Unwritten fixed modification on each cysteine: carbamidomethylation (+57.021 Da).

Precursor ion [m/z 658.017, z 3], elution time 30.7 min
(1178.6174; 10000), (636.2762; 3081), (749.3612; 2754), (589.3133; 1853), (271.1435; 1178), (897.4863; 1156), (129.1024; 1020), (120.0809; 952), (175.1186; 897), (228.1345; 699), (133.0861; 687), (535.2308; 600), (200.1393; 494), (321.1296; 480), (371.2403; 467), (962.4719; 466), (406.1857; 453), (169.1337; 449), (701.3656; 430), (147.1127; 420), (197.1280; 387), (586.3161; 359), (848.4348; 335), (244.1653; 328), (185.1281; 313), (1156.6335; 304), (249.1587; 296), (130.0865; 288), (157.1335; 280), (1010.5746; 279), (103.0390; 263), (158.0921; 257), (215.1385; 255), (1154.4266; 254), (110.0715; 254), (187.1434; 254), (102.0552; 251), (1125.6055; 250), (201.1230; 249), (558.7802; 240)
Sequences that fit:
1) LKECVAPVLNVLTECAR, probability 0.99
Elemental formula: C84H146N24O26S2
Theoretical neutral mass: 1971.0282 Da
Neutral mass: 1971.029 Da
Order not fixed by the main ion series: L1-A6, P7-V8, C15-A16
Fragment matches:
(1178.6174; 10000) unknown, (636.2762; 3081) y5, (749.3612; 2754) y6, (589.3133; 1853) unknown, (271.1435; 1178) unknown, (897.4863; 1156) b8, (129.1024; 1020) unknown, (120.0809; 952) unknown, (175.1186; 897) y1, (228.1345; 699) unknown, (133.0861; 687) unknown, (535.2308; 600) y4, (200.1393; 494) unknown, (321.1296; 480) unknown, (371.2403; 467) unknown, (962.4719; 466) y8, (406.1857; 453) y3, (169.1337; 449) unknown, (701.3656; 430) b6, (147.1127; 420) unknown, (197.1280; 387) unknown, (586.3161; 359) unknown, (848.4348; 335) y7, (244.1653; 328) unknown, (185.1281; 313) unknown, (1156.6335; 304) unknown, (249.1587; 296) unknown, (130.0865; 288) unknown, (157.1335; 280) unknown, (1010.5746; 279) b9, (103.0390; 263) unknown, (158.0921; 257) y1-NH3, (215.1385; 255) unknown, (1154.4266; 254) unknown, (110.0715; 254) unknown, (187.1434; 254) unknown, (102.0552; 251) immonium E, (1125.6055; 250) unknown, (201.1230; 249) unknown, (558.7802; 240) unknown

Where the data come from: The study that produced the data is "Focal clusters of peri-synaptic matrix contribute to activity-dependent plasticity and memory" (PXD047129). Biological source: Mus musculus. CS56 immunoprecipitates from synaptosomes and light membranes run on SDS gel, bands excised, reduced, alkylated, in-gel trypsin digested, ZipTip C18 cleanup; nanoAcquity BEH C18 nano-LC, Q Exactive HF, positive DDA top 20, HCD. Digestion protease: trypsin. Instrument = Q Exactive HF.